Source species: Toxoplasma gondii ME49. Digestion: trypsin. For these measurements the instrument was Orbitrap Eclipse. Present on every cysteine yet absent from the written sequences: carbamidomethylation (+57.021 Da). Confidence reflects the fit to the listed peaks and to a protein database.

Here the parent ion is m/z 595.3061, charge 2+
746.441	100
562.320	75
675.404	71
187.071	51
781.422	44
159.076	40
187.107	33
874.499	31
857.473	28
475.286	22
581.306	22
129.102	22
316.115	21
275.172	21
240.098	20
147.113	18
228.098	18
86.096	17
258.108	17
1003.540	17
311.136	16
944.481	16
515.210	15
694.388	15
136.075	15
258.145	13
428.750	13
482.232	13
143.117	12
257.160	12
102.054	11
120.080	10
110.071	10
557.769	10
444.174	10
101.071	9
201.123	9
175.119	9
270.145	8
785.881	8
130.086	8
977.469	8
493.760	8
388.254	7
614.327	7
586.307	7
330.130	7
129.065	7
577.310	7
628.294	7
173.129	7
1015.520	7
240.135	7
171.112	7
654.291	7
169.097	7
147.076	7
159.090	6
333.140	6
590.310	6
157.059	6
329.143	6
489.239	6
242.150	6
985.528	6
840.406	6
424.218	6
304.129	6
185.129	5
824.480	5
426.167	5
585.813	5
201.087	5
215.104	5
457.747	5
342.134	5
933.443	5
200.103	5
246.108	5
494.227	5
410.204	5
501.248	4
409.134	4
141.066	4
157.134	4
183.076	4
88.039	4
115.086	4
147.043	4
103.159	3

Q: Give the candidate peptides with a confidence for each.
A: DAEQALSSIQK
Confidence: very strong

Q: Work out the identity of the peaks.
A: y1 +K 147.113, y2 +Q 275.172, y3 +I 388.254, y4 +S 475.286, y5 +S 562.320, y6 +L 675.404, y7 +A 746.441, y8 +Q 874.499, y9 +E 1003.540, b2 +DA 187.071, b3 +E 316.115, b4 +Q 444.174, b5 +A 515.210, b6 +L 628.294, y1-H2O 129.102, y1-NH3 130.086, y2-H2O 257.160, y2-NH3 258.145, y8-NH3 857.473, y8-H2O(2+) 428.750, y9-H2O 985.528, y9-NH3(2+) 493.760, b4-H2O 426.167, a1 88.039, a2 159.076, precursor-H2O(2+) 586.307, int AL-CO 157.134, int LS-CO 173.129, int AE-H2O 183.076, int AL 185.129, int QA 200.103, int AE 201.087, int LS 201.123, int EQ-H2O 240.098, int IQ 242.150, int EQ 258.108, immonium L/I 86.096, immonium Q 101.071, immonium E 102.054

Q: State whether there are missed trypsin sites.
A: Missed cleavages: none.